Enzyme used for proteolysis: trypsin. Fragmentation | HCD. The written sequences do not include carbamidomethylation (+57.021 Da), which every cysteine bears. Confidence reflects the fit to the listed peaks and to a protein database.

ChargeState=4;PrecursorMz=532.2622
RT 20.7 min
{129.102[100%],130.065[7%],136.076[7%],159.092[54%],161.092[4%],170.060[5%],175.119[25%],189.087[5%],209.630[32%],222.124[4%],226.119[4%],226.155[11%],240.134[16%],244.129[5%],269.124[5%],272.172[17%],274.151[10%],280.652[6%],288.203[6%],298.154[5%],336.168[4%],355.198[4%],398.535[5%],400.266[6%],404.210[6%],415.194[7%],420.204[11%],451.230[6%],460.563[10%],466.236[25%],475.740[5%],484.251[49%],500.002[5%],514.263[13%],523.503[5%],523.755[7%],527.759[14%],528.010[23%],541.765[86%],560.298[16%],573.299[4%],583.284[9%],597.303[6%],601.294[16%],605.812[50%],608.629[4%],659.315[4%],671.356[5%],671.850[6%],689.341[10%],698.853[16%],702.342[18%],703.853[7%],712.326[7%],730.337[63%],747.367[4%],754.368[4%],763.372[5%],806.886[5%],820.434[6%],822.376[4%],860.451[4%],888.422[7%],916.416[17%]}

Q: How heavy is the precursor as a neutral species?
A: Evaluating 4 × (m/z − 1.00728) gives 2125.020 Da.

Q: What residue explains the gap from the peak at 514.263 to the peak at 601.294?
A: Gap of 87.031 observed, consistent with residue mass 87.032 for serine (S).

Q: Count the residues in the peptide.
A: 16 amino acid residues.

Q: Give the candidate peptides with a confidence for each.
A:
1. EREVSEWKDKYEESRR (prob. 99%)

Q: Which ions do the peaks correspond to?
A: 136.076 immonium Y | 159.092 immonium W | 175.119 y1 | 209.630 y3^2 | 226.119 y5^3 | 244.129 KD internal | 269.124 b2-17 | 274.151 y4^2 | 404.210 y9^3 | 415.194 b3 | 420.204 y6^2 | 466.236 y10^3 | 475.740 y7-17^2 | 484.251 y7^2 | 500.002 y15^4 | 514.263 b4 | 527.759 precursor-18^4 | 528.010 precursor-17^4 | 541.765 y8^2 | 573.299 a5 | 583.284 b5-18 | 597.303 y9-17^2 | 601.294 b5 | 605.812 y9^2 | 659.315 y5-17 | 698.853 y10^2 | 702.342 a6 | 712.326 b6-18 | 730.337 b6 | 754.368 y11-18^2 | 763.372 y11^2 | 806.886 y12^2 | 822.376 y6-17 | 888.422 a7 | 916.416 b7